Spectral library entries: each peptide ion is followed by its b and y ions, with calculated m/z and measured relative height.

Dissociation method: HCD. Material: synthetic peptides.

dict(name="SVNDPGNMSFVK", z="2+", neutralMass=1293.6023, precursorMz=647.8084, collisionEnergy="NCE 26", mz=[147.11, 187.11, 246.18, 301.15, 393.25, 416.18, 440.22, 480.28, 497.74, 513.23, 554.76, 570.25, 604.29, 611.32, 684.29, 725.37, 782.39, 815.34, 879.44, 902.37, 994.47, 1049.44, 1108.51, 1148.50], ab=[6, 32, 4, 9, 3, 17, 26, 6, 2, 1, 7, 1, 1, 4, 1, 2, 7, 1, 100, 1, 16, 1, 35, 1], label=["y1", "b2", "y2", "b3", "y3", "b4", "y8++", "y4", "y9++", "b5", "y10++", "b6", "y11++", "y5", "b7", "y6", "y7", "b8", "y8", "b9", "y9", "b10", "y10", "b11"])

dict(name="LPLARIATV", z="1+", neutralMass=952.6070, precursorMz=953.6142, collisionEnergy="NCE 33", mz=[211.14, 219.13, 324.23, 395.27, 551.37, 559.36, 630.39, 664.45, 735.49, 743.48, 836.54, 840.53], ab=[42, 5, 13, 24, 100, 16, 19, 15, 15, 8, 37, 14], label=["b2", "y2", "b3", "b4", "b5", "y5", "y6", "b6", "b7", "y7", "b8", "y8"])

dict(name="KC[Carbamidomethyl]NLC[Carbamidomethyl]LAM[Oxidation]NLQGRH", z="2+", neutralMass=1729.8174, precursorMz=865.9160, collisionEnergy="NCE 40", mz=[156.08, 289.13, 369.20, 403.18, 497.26, 516.26, 610.34, 676.29, 724.38, 789.37, 942.46, 1055.54], ab=[100, 40, 24, 12, 21, 18, 33, 12, 33, 9, 13, 9], label=["y1", "b2", "y3", "b3", "y4", "b4", "y5", "b5", "y6", "b6", "y8", "y9"])

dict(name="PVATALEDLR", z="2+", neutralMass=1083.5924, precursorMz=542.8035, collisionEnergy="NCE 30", mz=[175.12, 197.13, 268.17, 288.20, 369.21, 403.23, 440.25, 532.27, 553.33, 645.36, 682.38, 716.39, 797.40, 817.44, 888.48, 987.55], ab=[3, 35, 17, 33, 5, 3, 4, 5, 2, 13, 1, 18, 4, 31, 100, 20], label=["y1", "b2", "b3", "y2", "b4", "y3", "b5", "y4", "b6", "y5", "b7", "y6", "b8", "y7", "y8", "y9"])

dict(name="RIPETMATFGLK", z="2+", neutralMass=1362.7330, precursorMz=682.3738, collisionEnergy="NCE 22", mz=[147.11, 260.20, 270.19, 317.22, 552.78, 728.38, 799.41, 900.46, 1047.53, 1094.56, 1104.55, 1207.64, 1217.63], ab=[80, 30, 24, 37, 32, 28, 31, 28, 50, 28, 90, 27, 100], label=["y1", "y2", "b2", "y3", "b10++", "b6", "b7", "b8", "b9", "y10", "b10", "y11", "b11"])